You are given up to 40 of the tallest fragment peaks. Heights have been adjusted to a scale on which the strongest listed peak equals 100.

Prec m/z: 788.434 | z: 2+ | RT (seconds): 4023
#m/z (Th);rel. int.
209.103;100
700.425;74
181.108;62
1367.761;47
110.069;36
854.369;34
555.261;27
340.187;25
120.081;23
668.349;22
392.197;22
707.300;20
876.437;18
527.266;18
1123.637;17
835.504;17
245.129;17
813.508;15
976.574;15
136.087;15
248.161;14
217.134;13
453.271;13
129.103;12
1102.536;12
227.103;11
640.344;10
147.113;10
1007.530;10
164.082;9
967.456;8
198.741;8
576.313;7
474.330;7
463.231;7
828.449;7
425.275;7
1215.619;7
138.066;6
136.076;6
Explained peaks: 147.113 is y1 | 248.161 is y2 | 474.330 is y4 | 700.425 is y6 | 813.508 is y7 | 976.574 is y8 | 1123.637 is y9 | 1367.761 is y11 | 209.103 is b2 | 876.437 is b7 | 1102.536 is b9 | 1215.619 is b10 | 129.103 is y1-H2O | 181.108 is a2 | 217.134 is internal PF-CO | 227.103 is internal PE | 245.129 is internal PF | 340.187 is internal LPE | 392.197 is internal PFF | 453.271 is internal LPEL | 555.261 is internal PFFY | 668.349 is internal PFFYL | 110.069 is H immonium | 120.081 is F immonium | 136.076 is Y immonium
Proposed peptide: HAPFFYLPELITK - 0.99
Modifications: none; Monoisotopic mass: 1574.8497 Da; Order not shown by the fragments: H1-A2, P3-F4, P8-E9
Probably mixed in: HLDPDEFLESEAFPVHEILK [z=3] - 463.231 is b4 | 707.300 is b6 | 835.504 is y7 | 854.369 is b7 | 967.456 is b8

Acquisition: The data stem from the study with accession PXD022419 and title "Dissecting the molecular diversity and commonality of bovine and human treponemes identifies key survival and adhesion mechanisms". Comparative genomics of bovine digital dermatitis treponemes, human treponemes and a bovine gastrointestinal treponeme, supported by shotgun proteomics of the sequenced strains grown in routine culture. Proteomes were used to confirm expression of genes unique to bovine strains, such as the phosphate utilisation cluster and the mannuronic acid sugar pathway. Conditions of this sample: organism: Treponema phagedenis; material: cell pellet. Proteolytic enzyme: trypsin. Tandem mass spectra were obtained on Q Exactive.